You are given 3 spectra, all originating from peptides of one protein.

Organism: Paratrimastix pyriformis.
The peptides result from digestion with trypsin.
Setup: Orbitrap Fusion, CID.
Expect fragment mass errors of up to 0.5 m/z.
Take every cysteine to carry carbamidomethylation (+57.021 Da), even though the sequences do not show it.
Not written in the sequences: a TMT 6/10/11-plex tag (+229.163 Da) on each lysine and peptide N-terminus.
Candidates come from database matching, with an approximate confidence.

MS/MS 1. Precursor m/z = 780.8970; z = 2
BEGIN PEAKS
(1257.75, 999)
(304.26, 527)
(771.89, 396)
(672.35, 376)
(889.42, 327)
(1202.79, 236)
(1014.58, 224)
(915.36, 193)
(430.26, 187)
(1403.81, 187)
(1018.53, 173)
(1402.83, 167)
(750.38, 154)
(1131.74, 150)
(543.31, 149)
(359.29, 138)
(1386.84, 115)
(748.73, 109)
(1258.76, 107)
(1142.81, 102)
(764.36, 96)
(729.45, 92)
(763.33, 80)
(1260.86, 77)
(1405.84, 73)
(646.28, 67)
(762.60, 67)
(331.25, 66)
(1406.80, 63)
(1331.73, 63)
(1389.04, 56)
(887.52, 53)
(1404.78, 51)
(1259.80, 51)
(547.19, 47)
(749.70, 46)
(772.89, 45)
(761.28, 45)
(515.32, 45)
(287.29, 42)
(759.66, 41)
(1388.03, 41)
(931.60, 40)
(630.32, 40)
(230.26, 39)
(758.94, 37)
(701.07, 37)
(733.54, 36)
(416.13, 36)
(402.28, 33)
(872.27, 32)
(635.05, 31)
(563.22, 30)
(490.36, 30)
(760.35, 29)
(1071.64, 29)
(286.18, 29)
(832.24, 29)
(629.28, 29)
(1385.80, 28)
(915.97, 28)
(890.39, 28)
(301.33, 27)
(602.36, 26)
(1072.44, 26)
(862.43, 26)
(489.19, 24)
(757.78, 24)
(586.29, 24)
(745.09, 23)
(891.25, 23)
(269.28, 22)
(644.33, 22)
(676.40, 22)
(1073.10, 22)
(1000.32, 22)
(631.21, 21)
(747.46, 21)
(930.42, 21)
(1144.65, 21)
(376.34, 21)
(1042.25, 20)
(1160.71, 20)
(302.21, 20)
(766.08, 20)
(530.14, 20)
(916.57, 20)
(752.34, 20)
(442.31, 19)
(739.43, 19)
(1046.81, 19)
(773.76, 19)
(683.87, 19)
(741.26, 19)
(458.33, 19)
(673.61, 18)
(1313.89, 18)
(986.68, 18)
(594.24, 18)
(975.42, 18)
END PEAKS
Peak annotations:
mz,ion
286.18,y2-H2O
287.29,y2-NH3
304.26,y2
331.25,a1
359.29,b1
430.26,b2
515.32,a3
543.31,b3
547.19,y4
646.28,y5
672.35,b4
729.45,b5
771.89,precursor-H2O 2+
889.42,y7
890.39,y7 M+1
915.36,b6
1014.58,b7
1018.53,y8
1131.74,y9
1142.81,b8
1202.79,y10
1257.75,b9
1258.76,b9 M+1
1386.84,b10
1388.03,b10 M+1
Likeliest peptide: EAIEGWVQDER (confidence 0.99)

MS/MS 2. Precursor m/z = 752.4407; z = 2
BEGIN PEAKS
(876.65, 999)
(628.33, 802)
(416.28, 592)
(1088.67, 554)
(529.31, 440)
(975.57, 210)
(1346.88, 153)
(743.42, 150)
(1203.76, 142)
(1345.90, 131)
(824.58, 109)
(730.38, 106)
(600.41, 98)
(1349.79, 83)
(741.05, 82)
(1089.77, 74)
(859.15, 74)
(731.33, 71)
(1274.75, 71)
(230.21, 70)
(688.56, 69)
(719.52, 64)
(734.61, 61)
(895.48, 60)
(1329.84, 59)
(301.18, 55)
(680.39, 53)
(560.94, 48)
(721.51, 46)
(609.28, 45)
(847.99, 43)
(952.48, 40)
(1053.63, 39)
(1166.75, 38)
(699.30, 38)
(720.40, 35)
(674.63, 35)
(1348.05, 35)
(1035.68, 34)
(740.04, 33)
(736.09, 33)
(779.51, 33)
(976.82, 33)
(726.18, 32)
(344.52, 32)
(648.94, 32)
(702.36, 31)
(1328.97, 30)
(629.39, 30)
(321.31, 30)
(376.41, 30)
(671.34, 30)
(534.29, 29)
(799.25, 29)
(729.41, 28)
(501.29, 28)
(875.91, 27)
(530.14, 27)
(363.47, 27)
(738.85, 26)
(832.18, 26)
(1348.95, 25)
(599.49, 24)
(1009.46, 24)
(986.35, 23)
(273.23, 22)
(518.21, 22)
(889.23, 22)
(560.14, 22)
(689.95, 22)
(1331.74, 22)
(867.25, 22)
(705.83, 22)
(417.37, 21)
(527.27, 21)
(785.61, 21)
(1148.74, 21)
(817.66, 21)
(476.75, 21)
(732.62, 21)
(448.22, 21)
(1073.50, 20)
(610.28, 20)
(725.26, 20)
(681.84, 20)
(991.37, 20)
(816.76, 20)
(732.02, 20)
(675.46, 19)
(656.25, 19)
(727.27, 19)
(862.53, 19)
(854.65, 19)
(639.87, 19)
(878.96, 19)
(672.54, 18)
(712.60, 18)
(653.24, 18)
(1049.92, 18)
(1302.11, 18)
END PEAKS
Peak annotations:
mz,ion
273.23,a1
301.18,b1
416.28,b2
417.37,b2 M+1
501.29,a3
529.31,b3
530.14,b3 M+1
534.29,y4-H2O
600.41,a4
609.28,y5
610.28,y5 M+1
628.33,b4
629.39,b4 M+1
680.39,y6
743.42,precursor-H2O 2+
779.51,y7
824.58,b6
876.65,y8
895.48,b7
975.57,y9
1035.68,b9-H2O
1053.63,b9
1088.67,y10
1089.77,y10 M+1
1148.74,b10-H2O
1166.75,b10
1203.76,y11
1329.84,b11
Likeliest peptide: ADLVPVAGTLYR (confidence 0.99)

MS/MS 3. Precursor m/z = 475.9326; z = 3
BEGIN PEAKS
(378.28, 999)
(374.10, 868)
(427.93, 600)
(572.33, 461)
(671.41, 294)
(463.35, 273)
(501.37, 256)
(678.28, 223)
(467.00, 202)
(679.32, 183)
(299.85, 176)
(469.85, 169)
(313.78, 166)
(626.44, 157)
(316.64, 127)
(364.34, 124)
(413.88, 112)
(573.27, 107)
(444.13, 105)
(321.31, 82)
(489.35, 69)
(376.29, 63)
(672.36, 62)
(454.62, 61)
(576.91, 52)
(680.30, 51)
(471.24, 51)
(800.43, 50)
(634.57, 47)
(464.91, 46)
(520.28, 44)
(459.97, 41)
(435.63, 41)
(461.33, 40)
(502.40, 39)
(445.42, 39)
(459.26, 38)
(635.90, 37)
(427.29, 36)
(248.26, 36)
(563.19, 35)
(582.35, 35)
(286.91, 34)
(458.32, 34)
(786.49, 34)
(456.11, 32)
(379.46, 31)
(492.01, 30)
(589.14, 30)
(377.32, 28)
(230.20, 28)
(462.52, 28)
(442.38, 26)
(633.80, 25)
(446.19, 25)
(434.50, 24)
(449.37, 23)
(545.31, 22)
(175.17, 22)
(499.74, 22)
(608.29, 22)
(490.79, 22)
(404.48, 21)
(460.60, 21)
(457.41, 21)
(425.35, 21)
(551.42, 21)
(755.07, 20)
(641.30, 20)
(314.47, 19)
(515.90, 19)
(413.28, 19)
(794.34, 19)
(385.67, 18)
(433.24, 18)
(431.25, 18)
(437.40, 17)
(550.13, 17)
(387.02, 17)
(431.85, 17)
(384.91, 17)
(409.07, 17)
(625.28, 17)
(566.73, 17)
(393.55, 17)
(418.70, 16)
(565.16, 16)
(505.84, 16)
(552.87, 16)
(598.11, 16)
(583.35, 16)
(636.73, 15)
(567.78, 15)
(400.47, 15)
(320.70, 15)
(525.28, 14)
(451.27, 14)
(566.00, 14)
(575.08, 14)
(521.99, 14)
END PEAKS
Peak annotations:
mz,ion
175.17,y1
313.78,b3 2+
378.28,b4 2+
427.93,b5 2+
461.33,a2
463.35,b6 2+
471.24,b2-H2O
489.35,b2
501.37,y5
502.40,y5 M+1
520.28,b8 2+
572.33,y6
573.27,y6 M+1
608.29,b3-H2O
626.44,b3 or b10 2+
671.41,y7
672.36,y7 M+1
800.43,y8
Likeliest peptide: VCHEVAGGLVR (confidence 0.99)

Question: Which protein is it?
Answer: Uncharacterized protein (PAPYR_4589, A0ABQ8UQA8).